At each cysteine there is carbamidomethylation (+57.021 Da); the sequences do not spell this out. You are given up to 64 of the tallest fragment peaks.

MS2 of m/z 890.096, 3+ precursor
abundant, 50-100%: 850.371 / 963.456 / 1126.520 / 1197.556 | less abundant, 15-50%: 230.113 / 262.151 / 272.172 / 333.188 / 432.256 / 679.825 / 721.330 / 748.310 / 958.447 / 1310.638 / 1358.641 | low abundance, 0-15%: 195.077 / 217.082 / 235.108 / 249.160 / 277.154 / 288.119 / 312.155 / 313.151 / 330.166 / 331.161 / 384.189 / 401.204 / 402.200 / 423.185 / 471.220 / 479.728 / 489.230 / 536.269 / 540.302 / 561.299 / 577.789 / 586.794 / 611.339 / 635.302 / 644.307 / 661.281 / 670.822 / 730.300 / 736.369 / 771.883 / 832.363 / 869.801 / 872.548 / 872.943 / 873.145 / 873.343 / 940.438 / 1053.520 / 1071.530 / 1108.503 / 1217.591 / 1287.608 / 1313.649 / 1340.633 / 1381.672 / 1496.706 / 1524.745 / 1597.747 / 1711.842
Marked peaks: y2 (262.151), y3 (333.188), y4 (432.256), y5 (561.299), y6 (721.330), y7 (850.371), y8 (963.456), y9 (1126.520), y10 (1197.556), y11 (1310.638), y12 (1381.672), y13 (1496.706), y14 (1597.747), b2 (230.113), b3 (331.161), b4 (402.200), b5 (489.230), b7 (661.281), b8 (748.310), b10 (958.447), b11 (1071.530), b13 (1287.608), b14 (1358.641), y7-H2O (832.363), y9-H2O (1108.503), b3-H2O (313.151), b4-H2O (384.189), b5-H2O (471.220), b8-H2O (730.300), b10-H2O (940.438), b11-H2O (1053.520), b14-H2O (1340.633), b16-H2O (1524.745), int(TD) (217.082), int(AY) (235.108), int(YL-CO) (249.160), int(YL) (277.154), int(TDA) (288.119), int(LTD-H2O) (312.155), int(LTD) (330.166), int(LTDA) (401.204), int(PILTD) (540.302), int(PILTDA) (611.339)
Leading candidate: TQTASN(deam)GSPILTDALAYLECEVASR
Posterior probability: 95%
Could also be: none close
Calculated monoisotopic mass: 2667.2698 Da
Bond coverage: 20 of 24
Species: Synechocystis sp.
Observed mass: 2667.266 Da
Residues whose order the peaks leave open: T1-Q2, N6-G7, P9-I10, S24-R25

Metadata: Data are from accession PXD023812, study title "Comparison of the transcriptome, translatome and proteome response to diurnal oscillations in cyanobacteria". In terms of species, the sample is from Synechocystis sp. PCC 6803 substr. GT-I. Sample conditions: strain: PCC 6803 substrain GT-I; material: cells; medium: BG-11; setting: turbidostat photobioreactor, artificial day-night light regime, 7% CO2. The digest was prepared with trypsin. Note that the data were acquired on Q Exactive HF with HCD fragmentation.